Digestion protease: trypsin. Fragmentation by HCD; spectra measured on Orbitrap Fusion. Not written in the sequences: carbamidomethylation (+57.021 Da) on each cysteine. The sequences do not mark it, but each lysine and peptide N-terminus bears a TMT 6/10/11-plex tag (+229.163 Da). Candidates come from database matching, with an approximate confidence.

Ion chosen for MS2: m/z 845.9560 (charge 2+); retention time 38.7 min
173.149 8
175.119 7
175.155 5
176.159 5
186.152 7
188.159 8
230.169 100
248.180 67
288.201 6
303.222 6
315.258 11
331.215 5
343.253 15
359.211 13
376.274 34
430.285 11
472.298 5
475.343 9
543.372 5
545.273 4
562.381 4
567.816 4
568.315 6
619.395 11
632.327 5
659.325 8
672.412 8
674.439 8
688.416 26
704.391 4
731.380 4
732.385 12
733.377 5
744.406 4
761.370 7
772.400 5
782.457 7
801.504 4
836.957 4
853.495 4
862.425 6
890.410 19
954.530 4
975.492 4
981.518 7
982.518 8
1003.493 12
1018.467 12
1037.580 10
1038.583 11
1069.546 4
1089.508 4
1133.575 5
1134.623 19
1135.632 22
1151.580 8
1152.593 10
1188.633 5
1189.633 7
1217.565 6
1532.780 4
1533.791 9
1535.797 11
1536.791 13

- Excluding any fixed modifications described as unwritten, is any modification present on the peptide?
  Negative.

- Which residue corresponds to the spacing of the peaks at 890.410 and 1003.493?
  For a gap of 113.083, the match is leucine or isoleucine (L/I), with residue mass 113.084.

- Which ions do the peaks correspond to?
  376.274 -> y(1), 688.416 -> y(4), 801.504 -> y(5), 359.211 -> b(1), 472.298 -> b(2), 632.327 -> b(3), 761.370 -> b(4), 890.410 -> b(5), 1003.493 -> b(6), 331.215 -> a(1), 733.377 -> a(4), 836.957 -> parent-H2O++, 230.169 -> whole tag

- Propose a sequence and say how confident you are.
  ELCEELPSQK
Reliability: very strong
Next best: none close